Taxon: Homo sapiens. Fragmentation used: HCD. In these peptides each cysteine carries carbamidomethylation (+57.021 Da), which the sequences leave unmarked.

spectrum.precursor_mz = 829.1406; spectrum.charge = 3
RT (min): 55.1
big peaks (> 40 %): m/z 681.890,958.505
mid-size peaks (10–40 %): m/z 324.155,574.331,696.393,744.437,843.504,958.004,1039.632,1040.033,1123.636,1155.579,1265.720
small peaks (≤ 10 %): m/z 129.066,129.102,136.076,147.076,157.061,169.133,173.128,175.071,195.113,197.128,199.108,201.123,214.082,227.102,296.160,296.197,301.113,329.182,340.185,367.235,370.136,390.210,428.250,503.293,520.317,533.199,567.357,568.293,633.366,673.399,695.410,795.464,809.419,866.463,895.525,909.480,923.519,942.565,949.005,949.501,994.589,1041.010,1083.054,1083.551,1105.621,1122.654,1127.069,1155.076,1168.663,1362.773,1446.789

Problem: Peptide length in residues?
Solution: It has 24 residues.

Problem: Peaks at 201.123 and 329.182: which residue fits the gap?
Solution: Difference 128.059, in line with glutamine (Q) (residue mass 128.059).

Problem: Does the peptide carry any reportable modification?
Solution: Yes. Present: deamidation on Q8.

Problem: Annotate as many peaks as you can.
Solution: 390.210 (y4), 503.293 (y5), 574.331 (y6), 673.399 (y7), 744.437 (y8), 843.504 (y9), 942.565 (y10), 1039.632 (y11), 520.317 (y11(2+)), 1168.663 (y12), 1265.720 (y13), 633.366 (y13(2+)), 1362.773 (y14), 681.890 (y14(2+)), 201.123 (b2), 329.182 (b3), 428.250 (b4), 895.525 (b8), 994.589 (b9), 1123.636 (b10), 1446.789 (b13), 1105.621 (b10-H2O), 173.128 (a2), 129.066 (int. GA), 169.133 (int. PV-CO), 195.113 (int. PP), 197.128 (int. PV), 199.108 (int. EP-CO), 227.102 (int. EP), 296.197 (int. PVV), 324.155 (int. EPP), 340.185 (int. PLQ[+0.9840]), 367.235 (int. PVVA)

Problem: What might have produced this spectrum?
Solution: SLQVKPLQ[+0.9840]VEPPEPVVAVALGASR (confidence 0.99)